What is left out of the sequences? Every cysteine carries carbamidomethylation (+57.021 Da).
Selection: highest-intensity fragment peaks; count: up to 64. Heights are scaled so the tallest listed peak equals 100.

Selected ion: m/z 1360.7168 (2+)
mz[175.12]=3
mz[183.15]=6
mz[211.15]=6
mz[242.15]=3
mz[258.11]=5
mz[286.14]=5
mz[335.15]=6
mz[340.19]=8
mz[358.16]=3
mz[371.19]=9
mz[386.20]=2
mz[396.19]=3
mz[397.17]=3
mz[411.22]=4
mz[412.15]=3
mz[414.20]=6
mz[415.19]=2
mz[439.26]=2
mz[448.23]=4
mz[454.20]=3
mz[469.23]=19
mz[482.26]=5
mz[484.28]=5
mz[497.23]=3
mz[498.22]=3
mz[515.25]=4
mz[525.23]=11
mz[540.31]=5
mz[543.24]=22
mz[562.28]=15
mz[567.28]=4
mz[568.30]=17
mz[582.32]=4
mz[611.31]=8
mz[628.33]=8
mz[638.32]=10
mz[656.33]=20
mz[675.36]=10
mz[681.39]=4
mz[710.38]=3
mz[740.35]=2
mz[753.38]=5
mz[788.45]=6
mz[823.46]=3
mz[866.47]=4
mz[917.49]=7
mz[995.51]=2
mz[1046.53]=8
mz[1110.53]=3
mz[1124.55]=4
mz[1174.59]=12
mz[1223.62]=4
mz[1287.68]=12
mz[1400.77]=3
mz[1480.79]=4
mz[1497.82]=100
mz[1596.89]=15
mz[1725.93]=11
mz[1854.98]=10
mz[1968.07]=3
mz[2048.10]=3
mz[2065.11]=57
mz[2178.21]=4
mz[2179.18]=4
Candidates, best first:
1) GDLGAELPIEEVPILQEEIINLCR (99%)
Formula: C119H198N30O40S | Precursor error: +3.2 ppm | Share of listed intensity explained: 89% | Cleavages seen: 20 of 23 | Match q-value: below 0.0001 | Residues whose order the peaks leave open: G1-L3, G4-A5
Fragment ions: y1 at 175.12, internal-LP-CO at 183.15, internal-LP at 211.15, internal-LQ at 242.15, internal-QE at 258.11, b3 at 286.14, y2 at 335.15, internal-ELP at 340.19, internal-EEV at 358.16, internal-LQE at 371.19, a5 at 386.20, b5-H2O at 396.19, internal-AELP at 411.22, b5 at 414.20, internal-EVPI at 439.26, y3 at 448.23, internal-PIEE at 469.23, internal-ILQE at 484.28, a6 at 515.25, b6-H2O at 525.23, b6 at 543.24, y4 at 562.28, internal-PIEEV at 568.30, a7 at 628.33, b7-H2O at 638.32, b7 at 656.33, y5 at 675.36, internal-PILQEE at 710.38, b8 at 753.38, y6 at 788.45, b9 at 866.47, y7 at 917.49, b10 at 995.51, y8 at 1046.53, b11 at 1124.55, y9 at 1174.59, b12 at 1223.62, y10 at 1287.68, y11 at 1400.77, y12-NH3 at 1480.79, y12 at 1497.82, y13 at 1596.89, y14 at 1725.93, y15 at 1854.98, y16 at 1968.07, y17 at 2065.11, y18 at 2178.21

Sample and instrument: The sample analysed here came from Arabidopsis thaliana. The sample: strain: Col-0; genotype: wild type; material: seedlings (cotyledons); treatment: none (no lincomycin); time: 6 days after sowing; extract: soluble protein fraction. The proteins had been digested by trypsin. MS used: Q Exactive.